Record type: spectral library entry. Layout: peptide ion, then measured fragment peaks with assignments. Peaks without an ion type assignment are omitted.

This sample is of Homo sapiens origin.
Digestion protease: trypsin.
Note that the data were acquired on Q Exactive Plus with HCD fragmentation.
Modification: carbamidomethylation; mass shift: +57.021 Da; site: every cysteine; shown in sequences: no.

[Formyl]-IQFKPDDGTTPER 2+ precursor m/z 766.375
101.071 / 5.7 [Imm-Q]
102.055 / 2.6 [Imm-E]
114.091 / 3.6 [a1]
120.081 / 7.5 [Imm-F]
142.086 / 4.8 [b1]
175.119 / 9.7 [y1]
242.149 / 7.3 [a2]
252.134 / 5.7 [b2-H2O]
270.144 / 71.6 [b2]
276.170 / 22.1 [internal-FK]
384.189 / 3.1 [y3-NH3]
389.219 / 1.8 [a3]
399.202 / 2.1 [b3-H2O]
401.214 / 5.0 [y3]
417.213 / 5.9 [b3]
494.218 / 1.8 [y9²⁺]
502.261 / 1.5 [y4]
527.298 / 2.9 [b4-H2O]
549.759 / 1.7 [y10-NH3²⁺]
558.269 / 7.0 [y10²⁺]
631.805 / 2.1 [y11²⁺]
660.331 / 22.4 [y6]
757.359 / 5.3 [p-H2O²⁺]
775.356 / 14.9 [y7]
872.416 / 2.9 [b7]
890.382 / 4.6 [y8]
969.426 / 3.9 [y9-H2O]
970.410 / 1.8 [y9-NH3]
987.435 / 100.0 [y9]
1115.532 / 9.6 [y10]
1262.600 / 7.0 [y11]
Confidence in the match: 85%